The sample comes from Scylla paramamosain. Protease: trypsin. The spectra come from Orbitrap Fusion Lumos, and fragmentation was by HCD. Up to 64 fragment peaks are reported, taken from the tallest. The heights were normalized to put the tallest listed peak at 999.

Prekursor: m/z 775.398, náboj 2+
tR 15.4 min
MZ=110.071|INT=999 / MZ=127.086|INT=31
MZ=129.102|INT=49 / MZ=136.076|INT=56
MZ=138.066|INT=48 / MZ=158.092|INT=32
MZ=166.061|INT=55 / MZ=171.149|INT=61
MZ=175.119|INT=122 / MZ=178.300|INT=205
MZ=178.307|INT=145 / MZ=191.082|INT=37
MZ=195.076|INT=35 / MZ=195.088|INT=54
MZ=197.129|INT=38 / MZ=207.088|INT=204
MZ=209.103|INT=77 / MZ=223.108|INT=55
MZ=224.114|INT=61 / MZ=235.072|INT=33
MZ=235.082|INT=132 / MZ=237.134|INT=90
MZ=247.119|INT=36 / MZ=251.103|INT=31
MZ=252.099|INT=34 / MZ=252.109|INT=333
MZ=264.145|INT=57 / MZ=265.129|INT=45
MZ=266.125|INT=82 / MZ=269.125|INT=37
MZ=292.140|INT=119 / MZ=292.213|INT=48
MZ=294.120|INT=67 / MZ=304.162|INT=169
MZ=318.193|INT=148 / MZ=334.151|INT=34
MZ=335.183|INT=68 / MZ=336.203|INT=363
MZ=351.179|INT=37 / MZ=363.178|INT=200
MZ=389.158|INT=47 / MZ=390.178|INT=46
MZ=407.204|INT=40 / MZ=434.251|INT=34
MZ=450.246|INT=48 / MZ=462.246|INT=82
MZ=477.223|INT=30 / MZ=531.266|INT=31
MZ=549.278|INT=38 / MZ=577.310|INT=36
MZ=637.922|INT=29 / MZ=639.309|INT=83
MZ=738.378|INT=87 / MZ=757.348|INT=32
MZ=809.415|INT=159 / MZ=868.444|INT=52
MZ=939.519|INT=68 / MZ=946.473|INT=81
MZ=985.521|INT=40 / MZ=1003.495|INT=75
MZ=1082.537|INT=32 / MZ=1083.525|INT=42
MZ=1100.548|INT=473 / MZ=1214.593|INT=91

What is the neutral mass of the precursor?
The neutral mass is 1548.781 Da, from (m/z − 1.00728) × 2.

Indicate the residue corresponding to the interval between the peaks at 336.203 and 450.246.
It works out to 114.043, which fits asparagine (N) (residue mass 114.043).

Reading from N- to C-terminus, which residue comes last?
Residue: aspartate (D).

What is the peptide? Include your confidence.
  VVHNPGHAVSYRVD, secure

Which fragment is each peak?
y5 639.309 | y6 738.378 | y7 809.415 | y8 946.473 | y9 1003.495 | y10 1100.548 | y11 1214.593 | b3 336.203 | b4 450.246 | y10-H2O 1082.537 | y10-NH3 1083.525 | b3-H2O 318.193 | a2 171.149 | internal GH 195.088 | internal HA 209.103 | internal SY-CO 223.108 | internal HN-CO 224.114 | internal VH 237.134 | internal SY 251.103 | internal HN 252.109 | internal GHA 266.125 | internal NPG 269.125 | internal PGH 292.140 | internal VHN 351.179 | internal PGHA 363.178 | internal SYR 407.204 | internal PGHAV 462.246 | internal PGHAVS 549.278 | immonium H 110.071 | immonium Y 136.076

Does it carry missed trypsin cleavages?
The sequence shows 1: after R12.